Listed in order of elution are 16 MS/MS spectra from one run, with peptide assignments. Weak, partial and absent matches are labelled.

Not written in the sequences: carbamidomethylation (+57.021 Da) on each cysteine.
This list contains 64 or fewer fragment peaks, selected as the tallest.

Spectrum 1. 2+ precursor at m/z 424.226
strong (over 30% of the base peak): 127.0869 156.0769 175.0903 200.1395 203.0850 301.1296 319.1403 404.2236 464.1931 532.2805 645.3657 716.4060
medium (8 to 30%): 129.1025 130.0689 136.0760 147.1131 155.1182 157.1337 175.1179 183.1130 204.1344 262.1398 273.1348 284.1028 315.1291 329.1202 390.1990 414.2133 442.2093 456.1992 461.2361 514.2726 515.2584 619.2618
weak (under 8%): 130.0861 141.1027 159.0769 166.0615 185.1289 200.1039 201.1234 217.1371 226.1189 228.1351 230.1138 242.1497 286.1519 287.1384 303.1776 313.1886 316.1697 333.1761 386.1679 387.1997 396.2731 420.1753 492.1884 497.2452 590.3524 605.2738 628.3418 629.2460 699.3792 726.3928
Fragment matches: y1 +K 147.1131, y2 +D 262.1398, y3 +A 333.1761, y4 +G 390.1990, y5 +A 461.2361, b2 +AM 203.0850, b3 +L 316.1697, y1-H2O 129.1025, y1-NH3 130.0861, a2 175.0903, int AAG 200.1039, int LAAG 313.1886, int AGAD 315.1291
Candidate: AMLAAGADK (prob. 0.90)
Bond coverage: 7 of 8
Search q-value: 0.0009
Further peaks fit a co-eluting peptide: MALQTQR, charge 2, m/z 424.23; its peaks: y1 175.1179, y2 303.1776, y3 404.2236, y4 532.2805, y5 645.3657, y6 716.4060

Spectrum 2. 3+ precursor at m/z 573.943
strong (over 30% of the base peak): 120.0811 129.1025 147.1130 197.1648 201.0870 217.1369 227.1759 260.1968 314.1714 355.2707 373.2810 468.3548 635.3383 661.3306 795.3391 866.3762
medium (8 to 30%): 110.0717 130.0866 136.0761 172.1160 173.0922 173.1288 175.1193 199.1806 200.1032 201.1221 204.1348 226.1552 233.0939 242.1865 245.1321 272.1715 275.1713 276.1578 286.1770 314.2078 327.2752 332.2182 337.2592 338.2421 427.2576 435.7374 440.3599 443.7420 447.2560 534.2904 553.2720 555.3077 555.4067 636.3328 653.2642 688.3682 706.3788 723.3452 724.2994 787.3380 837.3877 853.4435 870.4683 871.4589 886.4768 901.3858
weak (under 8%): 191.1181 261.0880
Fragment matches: y1 +K 147.1130, y5 447.2560, y6 +S 534.2904, y7 +T 635.3383, y8 +A 706.3788, y9 +F 853.4435, b8 653.2642, b9 +A 724.2994, b10 +A 795.3391, b11 +A 866.3762, y1-H2O 129.1025, y1-NH3 130.0866, y2-NH3 201.1221, y8-H2O 688.3682, imm(H) 110.0717, imm(F) 120.0811
Candidate: GGGSHGEAAAAFATSGATAK picked at isotope +1 (prob. 0.90)
Bond coverage: 9 of 19
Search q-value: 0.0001

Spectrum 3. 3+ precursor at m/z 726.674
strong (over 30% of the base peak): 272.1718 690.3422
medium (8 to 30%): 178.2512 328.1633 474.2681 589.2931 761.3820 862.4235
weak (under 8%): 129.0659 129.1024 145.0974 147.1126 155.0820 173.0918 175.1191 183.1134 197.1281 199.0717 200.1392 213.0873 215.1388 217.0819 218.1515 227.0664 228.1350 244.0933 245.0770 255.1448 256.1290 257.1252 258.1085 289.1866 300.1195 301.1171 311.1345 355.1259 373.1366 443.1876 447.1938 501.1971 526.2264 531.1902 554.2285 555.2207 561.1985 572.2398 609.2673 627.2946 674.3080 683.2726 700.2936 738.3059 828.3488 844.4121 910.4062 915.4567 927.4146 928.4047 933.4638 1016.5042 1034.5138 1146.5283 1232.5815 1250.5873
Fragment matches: y1 +K 147.1126, y2 +A 218.1515, y3 +A 289.1866, y3²⁺ 145.0974, y5 +GQ 474.2681, y6 +D 589.2931, y7 +T 690.3422, y8 +A 761.3820, y9 +T 862.4235, y10 +A 933.4638, y11 +T 1034.5138, y13 +SE 1250.5873, b2 +GA 129.0659, b3 +E 258.1085, b4 +D 373.1366, b5 +Q 501.1971, b6 +A 572.2398, b7 +Q 700.2936, b8 +Q 828.3488, b9 +V 927.4146, y1-H2O 129.1024, y2-H2O 200.1392, y9-H2O 844.4121, y10-H2O 915.4567, y11-H2O 1016.5042, y12-NH3 1146.5283, y13-H2O 1232.5815, b4-H2O 355.1259, b6-H2O 554.2285, b7-NH3 683.2726, int TA-H2O 155.0820, int TA 173.0918, int SE-H2O 199.0717, int SE 217.0819, int ED-H2O 227.0664, int QV 228.1350, int DQ 244.0933, int ED 245.0770, int QQ 257.1252, int DGQ 301.1171, int QAQ 328.1633, int DQAQ 443.1876
Candidate: GAEDQAQQVSETATATDGQAAK picked at isotope +1 (prob. 0.99)
Bond coverage: 18 of 21
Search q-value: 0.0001

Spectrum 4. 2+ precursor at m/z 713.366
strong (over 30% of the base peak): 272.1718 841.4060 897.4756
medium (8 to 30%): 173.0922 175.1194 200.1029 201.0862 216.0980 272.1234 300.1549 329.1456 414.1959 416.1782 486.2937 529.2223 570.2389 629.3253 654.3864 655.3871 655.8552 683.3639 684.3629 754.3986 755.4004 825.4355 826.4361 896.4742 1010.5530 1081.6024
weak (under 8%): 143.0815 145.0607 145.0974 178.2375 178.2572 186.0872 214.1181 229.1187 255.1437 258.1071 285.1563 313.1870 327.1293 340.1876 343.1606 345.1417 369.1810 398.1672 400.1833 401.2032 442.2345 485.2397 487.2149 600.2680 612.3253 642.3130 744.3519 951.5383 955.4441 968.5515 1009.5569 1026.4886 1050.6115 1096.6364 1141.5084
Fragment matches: y1 +R 175.1194, y6 612.3253, y7 +A 683.3639, y8 +A 754.3986, y9 +A 825.4355, y10 +A 896.4742, y11 +I 1009.5569, b2 +SG 145.0607, b3 +A 216.0980, b4 +E 345.1417, b5 +A 416.1782, b4-H2O 327.1293, b5-H2O 398.1672, int AAA 214.1181, int GAE 258.1071, int AEA 272.1234, int AAAA 285.1563, int GAEA 329.1456, y7 M+1 684.3629, y8 M+1 755.4004, y9 M+1 826.4361, y10 M+1 897.4756, y11 M+1 1010.5530
Candidate: SGAEAIAAAAAATGHR picked at isotope +1 (prob. 0.99)
Bond coverage: 10 of 15
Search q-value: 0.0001

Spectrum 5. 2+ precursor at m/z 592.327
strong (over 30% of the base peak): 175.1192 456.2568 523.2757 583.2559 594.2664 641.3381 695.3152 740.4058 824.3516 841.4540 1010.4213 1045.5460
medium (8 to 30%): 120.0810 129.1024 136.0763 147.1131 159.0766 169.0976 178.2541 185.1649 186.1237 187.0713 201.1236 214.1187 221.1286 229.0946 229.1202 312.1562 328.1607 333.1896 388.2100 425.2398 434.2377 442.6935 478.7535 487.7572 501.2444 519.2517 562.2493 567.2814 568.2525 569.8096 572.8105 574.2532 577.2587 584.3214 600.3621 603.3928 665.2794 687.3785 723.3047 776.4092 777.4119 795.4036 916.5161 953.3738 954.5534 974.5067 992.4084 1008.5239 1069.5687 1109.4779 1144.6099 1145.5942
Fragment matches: y1 +R 175.1192, y4 +PSP 456.2568, y5 +Q 584.3214, y6 +G 641.3381, y7 +V 740.4058, y8 +T 841.4540, y10 +DL 1069.5687, b2 +LD 229.1202, y5-NH3 567.2814, b4-H2O 425.2398, a2 201.1236
Candidate: LDLTVGQPSPR picked at isotope +1 (prob. 0.99)
Bond coverage: 8 of 10
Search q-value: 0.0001

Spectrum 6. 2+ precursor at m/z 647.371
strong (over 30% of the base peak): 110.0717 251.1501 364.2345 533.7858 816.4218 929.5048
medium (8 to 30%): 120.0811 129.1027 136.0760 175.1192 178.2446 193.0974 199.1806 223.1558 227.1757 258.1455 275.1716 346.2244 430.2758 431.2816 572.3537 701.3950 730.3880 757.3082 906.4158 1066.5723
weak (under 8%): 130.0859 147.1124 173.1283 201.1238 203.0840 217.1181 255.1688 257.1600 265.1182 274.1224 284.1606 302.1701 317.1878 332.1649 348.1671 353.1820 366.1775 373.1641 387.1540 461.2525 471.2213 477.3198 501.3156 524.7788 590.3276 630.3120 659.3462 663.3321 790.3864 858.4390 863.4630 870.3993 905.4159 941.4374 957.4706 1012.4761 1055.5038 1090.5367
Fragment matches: y1 +R 175.1192, y4 +IAA 430.2758, y5 +A 501.3156, y6 +A 572.3537, y7 +E 701.3950, y8 +D 816.4218, y9 +L 929.5048, y10 +H 1066.5723, y10²⁺ 533.7858, y11²⁺ +L 590.3276, b2 +LL 227.1757, b3 +H 364.2345, b4 +L 477.3198, b8 863.4630, y10-H2O²⁺ 524.7788, b3-H2O 346.2244, a2 199.1806, int LH-CO 223.1558, int LH 251.1501, int HLD 366.1775, int DEAA 387.1540, imm(H) 110.0717
Candidate: LLHLDEAAIAAR picked at isotope +1 (prob. 0.99)
Bond coverage: 9 of 11
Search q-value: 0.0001

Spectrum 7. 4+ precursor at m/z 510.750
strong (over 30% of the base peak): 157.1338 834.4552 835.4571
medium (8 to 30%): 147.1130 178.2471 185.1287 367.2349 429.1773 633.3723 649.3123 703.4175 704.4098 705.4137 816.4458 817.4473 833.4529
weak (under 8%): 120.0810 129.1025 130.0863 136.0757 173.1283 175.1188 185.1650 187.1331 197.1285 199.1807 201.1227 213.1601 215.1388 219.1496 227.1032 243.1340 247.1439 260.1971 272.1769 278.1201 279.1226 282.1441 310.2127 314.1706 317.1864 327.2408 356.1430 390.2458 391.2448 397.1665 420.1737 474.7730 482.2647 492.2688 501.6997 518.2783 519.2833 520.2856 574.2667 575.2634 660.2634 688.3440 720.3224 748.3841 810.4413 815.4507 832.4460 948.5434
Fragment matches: y1 +K 147.1130, y4 +SHF 518.2783, y5 +M 649.3123, y6 +V 748.3841, b2 +IS 201.1227, y1-H2O 129.1025, y1-NH3 130.0863, a2 173.1283, imm(F) 120.0810, imm(Y) 136.0757, y4 M+1 519.2833
Candidate: ISSAIYHADSM[Oxidation]VVMSHFK picked at isotope +1 (prob. 0.85)
Bond coverage: 5 of 17
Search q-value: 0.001

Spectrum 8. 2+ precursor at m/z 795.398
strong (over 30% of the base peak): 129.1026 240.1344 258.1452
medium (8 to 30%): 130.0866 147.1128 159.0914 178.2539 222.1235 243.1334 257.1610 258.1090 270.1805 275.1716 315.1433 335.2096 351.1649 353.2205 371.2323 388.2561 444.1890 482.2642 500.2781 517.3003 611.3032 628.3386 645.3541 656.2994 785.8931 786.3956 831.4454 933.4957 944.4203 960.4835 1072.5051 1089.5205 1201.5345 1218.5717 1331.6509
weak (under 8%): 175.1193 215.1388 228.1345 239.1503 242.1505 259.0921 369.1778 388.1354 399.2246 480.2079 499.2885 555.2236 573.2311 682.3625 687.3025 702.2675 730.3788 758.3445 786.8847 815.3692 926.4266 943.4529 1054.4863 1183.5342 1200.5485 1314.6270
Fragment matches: y1 +K 147.1128, y2 +Q 275.1716, y3 +L 388.2561, y4 +E 517.3003, y5 +Q 645.3541, y6 +W 831.4454, y7 +E 960.4835, y8 +E 1089.5205, y9 +E 1218.5717, y10 +L 1331.6509, y11²⁺ +K 730.3788, b2 +EK 258.1452, b3 +L 371.2323, b4 +E 500.2781, b6 +EE 758.3445, b7 +W 944.4203, b8 +Q 1072.5051, b9 +E 1201.5345, b10 +L 1314.6270, y1-H2O 129.1026, y1-NH3 130.0866, y2-H2O 257.1610, y4-H2O 499.2885, y5-NH3 628.3386, y7-NH3 943.4529, y9-H2O 1200.5485, b2-H2O 240.1344, b3-H2O 353.2205, b4-H2O 482.2642, b5-H2O 611.3032, b7-H2O 926.4266, b8-H2O 1054.4863, b9-H2O 1183.5342, parent-H2O²⁺ 785.8931, parent-NH3²⁺ 786.3956, int LE-CO 215.1388, int LQ 242.1505, int LE 243.1334, int QE 258.1090, int EE 259.0921, int WQ 315.1433, int EEE 388.1354, int EWQ 444.1890, int EEWQ 573.2311, imm(W) 159.0914
Candidate: EKLEEEWQELQK picked at isotope +1 (prob. 0.99)
Bond coverage: 11 of 11
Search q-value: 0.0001

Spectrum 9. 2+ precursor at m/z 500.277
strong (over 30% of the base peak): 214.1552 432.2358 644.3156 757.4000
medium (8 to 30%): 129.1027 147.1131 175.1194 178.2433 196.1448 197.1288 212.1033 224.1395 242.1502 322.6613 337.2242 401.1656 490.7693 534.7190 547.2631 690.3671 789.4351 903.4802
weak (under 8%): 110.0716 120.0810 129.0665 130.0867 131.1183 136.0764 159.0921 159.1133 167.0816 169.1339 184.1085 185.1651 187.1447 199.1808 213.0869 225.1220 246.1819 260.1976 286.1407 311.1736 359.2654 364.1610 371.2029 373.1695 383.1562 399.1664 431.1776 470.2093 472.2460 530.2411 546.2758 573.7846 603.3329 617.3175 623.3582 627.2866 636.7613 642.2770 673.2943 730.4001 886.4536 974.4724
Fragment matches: y1 +R 175.1194, y3 +WA 432.2358, y4 +D 547.2631, y5 +P 644.3156, y5²⁺ 322.6613, y6 +I 757.4000, b2 +QI 242.1502, y4-NH3 530.2411, y5-NH3 627.2866, b2-H2O 224.1395, b2-NH3 225.1220, b3-H2O 337.2242, a2 214.1552, parent-H2O²⁺ 490.7693, int PD 213.0869, int PDW 399.1664, imm(W) 159.0921
Candidate: QIIPDWAR picked at isotope +1 (prob. 0.99)
Bond coverage: 5 of 7
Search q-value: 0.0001

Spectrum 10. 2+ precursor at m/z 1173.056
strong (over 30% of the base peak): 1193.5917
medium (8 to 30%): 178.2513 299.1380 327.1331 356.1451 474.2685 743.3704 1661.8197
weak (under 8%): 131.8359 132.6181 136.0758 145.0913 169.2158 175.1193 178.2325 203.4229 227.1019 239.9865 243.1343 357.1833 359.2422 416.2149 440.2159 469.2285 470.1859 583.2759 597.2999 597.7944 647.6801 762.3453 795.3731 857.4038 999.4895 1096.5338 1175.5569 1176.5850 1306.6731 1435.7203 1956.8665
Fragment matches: y1 +R 175.1193, y3 +LA 359.2422, y4 +D 474.2685, y7 +PGD 743.3704, y8 +N 857.4038, y10 +AA 999.4895, y11 +P 1096.5338, y12 +P 1193.5917, y12²⁺ 597.2999, y13 +L 1306.6731, y14 +E 1435.7203, y16 +PE 1661.8197, b2 +YY 327.1331, b3 +L 440.2159, y12-NH3 1176.5850, b6-H2O 762.3453, a2 299.1380, int PE 227.1019, int LE 243.1343, int PEE 356.1451, int PEEL 469.2285, int ENPE 470.1859, imm(Y) 136.0758
Candidate: YYLENPEELPPAANPGDDLAR picked at isotope +1 (prob. 0.75); YYLEN[Deamidated]PEELPPAANPGDDLAR (prob. 0.25)
The extra dalton could be deamidation or an isotope peak.

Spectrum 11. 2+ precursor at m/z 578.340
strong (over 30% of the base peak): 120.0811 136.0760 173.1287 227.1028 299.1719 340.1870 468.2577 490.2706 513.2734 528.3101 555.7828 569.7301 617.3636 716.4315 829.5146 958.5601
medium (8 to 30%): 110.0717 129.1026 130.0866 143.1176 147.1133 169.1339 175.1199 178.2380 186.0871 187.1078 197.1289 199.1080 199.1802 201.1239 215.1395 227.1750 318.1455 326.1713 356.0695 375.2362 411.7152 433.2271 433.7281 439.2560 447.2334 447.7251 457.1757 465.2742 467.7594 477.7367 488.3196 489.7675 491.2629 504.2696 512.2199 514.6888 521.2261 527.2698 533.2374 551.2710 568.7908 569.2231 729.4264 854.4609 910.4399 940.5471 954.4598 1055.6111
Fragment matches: y1 +R 175.1199, y3 +IS 375.2362, y4 +I 488.3196, y5 +E 617.3636, y6 +V 716.4315, y7 +I 829.5146, y8 +E 958.5601, y9 +P 1055.6111, y9²⁺ 528.3101, b2 +VP 197.1289, b3 +E 326.1713, b4 +I 439.2560, y8-H2O 940.5471, a2 169.1339, int PEI 340.1870
Candidate: VPEIVEIISR picked at isotope +1 (prob. 0.90)
Bond coverage: 8 of 9
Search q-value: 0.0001

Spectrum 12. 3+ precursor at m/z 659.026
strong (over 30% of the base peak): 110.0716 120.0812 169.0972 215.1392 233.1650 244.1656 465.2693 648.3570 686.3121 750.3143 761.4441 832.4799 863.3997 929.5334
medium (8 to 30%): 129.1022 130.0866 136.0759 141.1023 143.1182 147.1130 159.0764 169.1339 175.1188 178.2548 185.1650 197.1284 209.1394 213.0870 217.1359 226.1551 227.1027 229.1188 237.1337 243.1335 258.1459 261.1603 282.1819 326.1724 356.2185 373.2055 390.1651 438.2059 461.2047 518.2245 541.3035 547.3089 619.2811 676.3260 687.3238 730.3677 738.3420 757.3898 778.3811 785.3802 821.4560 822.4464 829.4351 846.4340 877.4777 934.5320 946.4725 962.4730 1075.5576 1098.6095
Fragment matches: y1 +K 147.1130, y5 547.3089, y6 +T 648.3570, y7 +I 761.4441, y8 +A 832.4799, y9 +P 929.5334, y9²⁺ 465.2693, b2 +FI 261.1603, b7 778.3811, b9 +PA 946.4725, y1-H2O 129.1022, y1-NH3 130.0866, y2-H2O 258.1459, a2 233.1650, int PAI 282.1819, int PEY 390.1651, int PEYA 461.2047, int PEYAG 518.2245, int PAITSA 541.3035, imm(F) 120.0812, imm(Y) 136.0759
Candidate: FIPEYAGPAVPAITSAIEK picked at isotope +1 (prob. 0.99)
Bond coverage: 9 of 18
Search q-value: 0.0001

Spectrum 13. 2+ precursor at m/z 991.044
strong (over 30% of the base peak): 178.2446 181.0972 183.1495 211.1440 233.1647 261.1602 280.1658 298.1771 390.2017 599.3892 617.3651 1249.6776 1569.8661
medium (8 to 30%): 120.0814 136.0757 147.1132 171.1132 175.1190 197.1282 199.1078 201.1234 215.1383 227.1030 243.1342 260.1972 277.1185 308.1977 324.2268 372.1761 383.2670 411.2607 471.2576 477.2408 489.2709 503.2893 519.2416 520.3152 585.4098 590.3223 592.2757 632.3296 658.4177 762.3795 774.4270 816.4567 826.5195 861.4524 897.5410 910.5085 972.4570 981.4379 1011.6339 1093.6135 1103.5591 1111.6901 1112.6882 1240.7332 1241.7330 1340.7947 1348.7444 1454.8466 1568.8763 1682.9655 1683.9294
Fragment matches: y1 +K 147.1132, y2 +I 260.1972, y6 658.4177, y8 +HD 910.5085, y11 +PEI 1249.6776, y12 +V 1348.7444, b2 +LF 261.1602, b3 +E 390.2017, b4 +L 503.2893, b5 +E 632.3296, a2 233.1647, int ELE 372.1761, int PEIHD 592.2757, imm(F) 120.0814
Candidate: LFELEVPEIHDGIVEIK picked at isotope +1 (prob. 0.99)
Bond coverage: 9 of 16
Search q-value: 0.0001

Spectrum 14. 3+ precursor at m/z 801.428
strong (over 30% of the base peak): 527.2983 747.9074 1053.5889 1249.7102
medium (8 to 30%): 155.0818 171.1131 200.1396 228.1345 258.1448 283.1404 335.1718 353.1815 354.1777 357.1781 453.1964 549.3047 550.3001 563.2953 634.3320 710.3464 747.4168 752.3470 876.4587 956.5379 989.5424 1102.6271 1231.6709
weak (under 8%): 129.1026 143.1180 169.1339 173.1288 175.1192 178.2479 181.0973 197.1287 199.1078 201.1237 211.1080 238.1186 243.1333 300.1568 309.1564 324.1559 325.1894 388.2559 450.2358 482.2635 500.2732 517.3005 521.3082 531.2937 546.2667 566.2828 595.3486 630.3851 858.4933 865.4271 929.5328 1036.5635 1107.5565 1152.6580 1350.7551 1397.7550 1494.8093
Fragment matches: y3 +LQK 388.2559, y4 +E 517.3005, y5 +L 630.3851, y7 +DL 858.4933, y8 +A 929.5328, y12 1397.7550, y13 +P 1494.8093, y13²⁺ 747.9074, b2 +NL 228.1345, b3 +E 357.1781, b7 710.3464, y1-H2O 129.1026, y2-NH3 258.1448, y4-NH3 500.2732, b2-NH3 211.1080, a2 200.1396
Candidate: NLEPGQAPVPPEELADLLELQK picked at isotope +2 (prob. 0.90)
Bond coverage: 10 of 21
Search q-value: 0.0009

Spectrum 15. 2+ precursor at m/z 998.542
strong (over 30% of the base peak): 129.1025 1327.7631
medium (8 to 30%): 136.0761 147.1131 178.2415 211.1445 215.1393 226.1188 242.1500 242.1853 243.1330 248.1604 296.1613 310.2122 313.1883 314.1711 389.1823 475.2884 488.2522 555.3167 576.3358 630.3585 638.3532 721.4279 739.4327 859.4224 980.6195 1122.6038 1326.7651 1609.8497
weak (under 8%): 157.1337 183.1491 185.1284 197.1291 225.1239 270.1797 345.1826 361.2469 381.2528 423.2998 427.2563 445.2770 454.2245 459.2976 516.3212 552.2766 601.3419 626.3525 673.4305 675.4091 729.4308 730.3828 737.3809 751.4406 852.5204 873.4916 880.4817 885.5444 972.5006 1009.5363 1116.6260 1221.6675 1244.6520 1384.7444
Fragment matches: y1 +K 147.1131, y2 +T 248.1604, y3 +L 361.2469, y4 +N 475.2884, y5 +Y 638.3532, y6 +L 751.4406, y7 +E 880.4817, y8 +E 1009.5363, y9 +L 1122.6038, y10 +V 1221.6675, y11 +Y 1384.7444, y13 +PQ 1609.8497, b8 873.4916, b11 +LEE 1244.6520, y1-H2O 129.1025, imm(Y) 136.0761
Candidate: SGLKPQYVLEELYNLTK picked at isotope +1 (prob. 0.99)
Bond coverage: 12 of 16
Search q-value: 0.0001

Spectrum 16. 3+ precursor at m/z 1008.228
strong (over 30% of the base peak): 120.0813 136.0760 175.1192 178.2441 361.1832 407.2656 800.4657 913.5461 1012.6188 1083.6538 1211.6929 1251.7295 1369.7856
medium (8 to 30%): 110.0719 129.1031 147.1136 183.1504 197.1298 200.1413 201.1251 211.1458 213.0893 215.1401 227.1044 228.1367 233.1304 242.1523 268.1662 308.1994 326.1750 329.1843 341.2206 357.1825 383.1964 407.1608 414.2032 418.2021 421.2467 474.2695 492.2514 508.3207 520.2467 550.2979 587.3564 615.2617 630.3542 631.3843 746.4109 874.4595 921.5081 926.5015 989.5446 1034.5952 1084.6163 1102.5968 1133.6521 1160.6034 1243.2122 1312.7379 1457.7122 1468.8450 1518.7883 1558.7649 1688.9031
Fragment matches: y1 +R 175.1192, y3 +GE 361.1832, y4 +L 474.2695, y5 +L 587.3564, y7 +NV 800.4657, y8 +L 913.5461, y9 +V 1012.6188, y10 +A 1083.6538, y11 +Q 1211.6929, y12 +T 1312.7379, y13 +G 1369.7856, y14 +V 1468.8450, y24²⁺ 1251.7295, b4 357.1825, b5 +Y 520.2467, b9 926.5015, y19-NH3²⁺ 989.5446, y24-NH3²⁺ 1243.2122, a4 329.1843, int PL-CO 183.1504, int LN-CO 200.1413, int VT 201.1251, int PL 211.1458, int LN 228.1367, int QI 242.1523, int PPL 308.1994, int QIV 341.2206, int PPLV 407.2656, int PTSQ 414.2032, imm(Y) 136.0760
Candidate: ADLGYPPLVTPTSQIVGTQAVLNVLLGER picked at isotope +1 (prob. 0.99)
Bond coverage: 15 of 28
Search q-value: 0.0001

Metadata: Sampled organism(s): Moorella thermoacetica ATCC 39073. Experimental condition: strain: ATCC 39073. Digestion: trypsin. Fragmentation was carried out by HCD, with Orbitrap Fusion Lumos as the instrument.